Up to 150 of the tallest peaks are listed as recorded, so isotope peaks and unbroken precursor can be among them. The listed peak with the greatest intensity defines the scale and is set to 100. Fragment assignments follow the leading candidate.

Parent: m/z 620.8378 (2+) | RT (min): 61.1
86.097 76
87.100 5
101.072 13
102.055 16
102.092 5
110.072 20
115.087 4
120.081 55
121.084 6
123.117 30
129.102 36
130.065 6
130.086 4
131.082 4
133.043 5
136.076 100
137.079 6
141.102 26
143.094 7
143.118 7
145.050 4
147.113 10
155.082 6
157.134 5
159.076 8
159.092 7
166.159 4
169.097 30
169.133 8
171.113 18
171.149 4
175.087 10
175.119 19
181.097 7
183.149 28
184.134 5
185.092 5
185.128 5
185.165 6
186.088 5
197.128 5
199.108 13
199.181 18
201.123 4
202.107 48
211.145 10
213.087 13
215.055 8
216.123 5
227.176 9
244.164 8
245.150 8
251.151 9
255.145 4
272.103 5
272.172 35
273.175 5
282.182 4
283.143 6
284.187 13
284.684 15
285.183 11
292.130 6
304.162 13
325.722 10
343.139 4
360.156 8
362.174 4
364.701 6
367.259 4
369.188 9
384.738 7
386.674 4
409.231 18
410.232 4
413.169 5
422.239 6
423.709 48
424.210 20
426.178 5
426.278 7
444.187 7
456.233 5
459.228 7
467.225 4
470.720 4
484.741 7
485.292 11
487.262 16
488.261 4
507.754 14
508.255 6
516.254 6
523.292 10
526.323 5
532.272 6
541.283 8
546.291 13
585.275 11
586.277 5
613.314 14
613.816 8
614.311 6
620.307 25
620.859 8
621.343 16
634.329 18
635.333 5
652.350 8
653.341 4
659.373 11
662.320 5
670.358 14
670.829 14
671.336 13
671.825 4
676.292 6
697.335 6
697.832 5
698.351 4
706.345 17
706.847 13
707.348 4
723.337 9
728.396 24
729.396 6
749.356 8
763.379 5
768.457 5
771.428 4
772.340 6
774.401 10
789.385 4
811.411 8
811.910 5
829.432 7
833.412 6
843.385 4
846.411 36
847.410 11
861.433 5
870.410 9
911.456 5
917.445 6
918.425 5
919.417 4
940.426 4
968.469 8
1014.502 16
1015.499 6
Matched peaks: immonium L/I 86.097, immonium L/I iso1 87.100, immonium F 120.081, immonium F iso1 121.084, y1 175.119, a2 199.181, b2 227.176, internal LPA 282.182, internal PDF 360.156, y8 2+ 423.709, y8 2+ iso1 424.210, y9 2+ 459.228, y5 487.262, y5 iso1 488.261, y10 2+ 507.754, y10 2+ iso1 508.255, y6 634.329, y6 iso1 635.333, y7 749.356, y8 846.411, y8 iso1 847.410, y9 917.445, y10 1014.502, y10 iso1 1015.499
Possible identities: {"LLPAPDFPTGGR": "very high"}
Mods: none; Chemical formula: C57H89N15O16; Theoretical neutral mass: 1239.6612 Da; Explained intensity: 25%; Bond coverage: 7 of 11; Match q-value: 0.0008; From protein: DNA topoisomerase (ATP-hydrolyzing) (Esi_0056_0068, D8LPZ0)

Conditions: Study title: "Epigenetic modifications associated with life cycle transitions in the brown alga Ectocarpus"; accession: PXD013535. Sample species: Ectocarpus siliculosus. Experimental condition: strain: Ec32; material: histones from isolated nuclei; extract: acid-extracted histones, SDS-PAGE gel band, protease digest. Peptides were produced with trypsin as the protease. Mass spectrometer: Q Exactive HF-X. Fragmentation method: HCD.